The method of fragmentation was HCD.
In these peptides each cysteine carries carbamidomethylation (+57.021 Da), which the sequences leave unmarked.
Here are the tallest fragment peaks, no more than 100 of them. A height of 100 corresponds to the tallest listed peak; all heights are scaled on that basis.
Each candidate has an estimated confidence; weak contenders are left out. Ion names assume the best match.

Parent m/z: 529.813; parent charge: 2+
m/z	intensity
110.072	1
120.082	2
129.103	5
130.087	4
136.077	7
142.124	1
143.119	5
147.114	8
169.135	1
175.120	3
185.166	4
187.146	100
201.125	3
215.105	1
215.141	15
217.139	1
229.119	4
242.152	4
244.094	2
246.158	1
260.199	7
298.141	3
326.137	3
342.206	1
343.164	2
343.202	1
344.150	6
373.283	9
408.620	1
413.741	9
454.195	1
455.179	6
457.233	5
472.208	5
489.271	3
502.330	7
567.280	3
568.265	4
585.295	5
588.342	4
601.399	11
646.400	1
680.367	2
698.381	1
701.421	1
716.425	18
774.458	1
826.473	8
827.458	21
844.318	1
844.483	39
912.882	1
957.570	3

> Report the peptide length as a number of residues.
Residues: 9.

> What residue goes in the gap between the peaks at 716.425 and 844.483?
The gap equals 128.058 and corresponds to glutamine (Q), which has a residue mass of 128.059.

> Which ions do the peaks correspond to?
187.146 a2 | 844.483 y7 | 827.458 y7-NH3 | 716.425 y6 | 215.141 b2 | 601.399 y5 | 373.283 y3 | 413.741 y7-H2O^2 | 147.114 y1 | 826.473 y7-H2O | 502.330 y4 | 260.199 y2 | 344.150 int DVE | 129.103 y1-H2O | 472.208 int QDVE | 457.233 int DVEL | 130.087 y1-NH3 | 229.119 int VE | 242.152 int LQ | 201.125 int VE-CO | 326.137 int DVE-H2O | 957.570 y8 | 244.094 int QD | 343.164 int QDV | 215.105 int DV | 343.202 b3 | 342.206 int VEL

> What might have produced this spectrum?
TLQDVELLK
Chance of being right: 99%

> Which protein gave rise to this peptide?
E3 ubiquitin-protein ligase TRIM32 (TRIM32, Q13049), residues 274 to 282.

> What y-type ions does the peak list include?
y1, y2, y3, y4, y5, y6, y7 and y8.

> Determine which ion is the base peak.
The ion a2 accounts for m/z 187.146: the first 2 residues (TL), charge 1+, minus CO.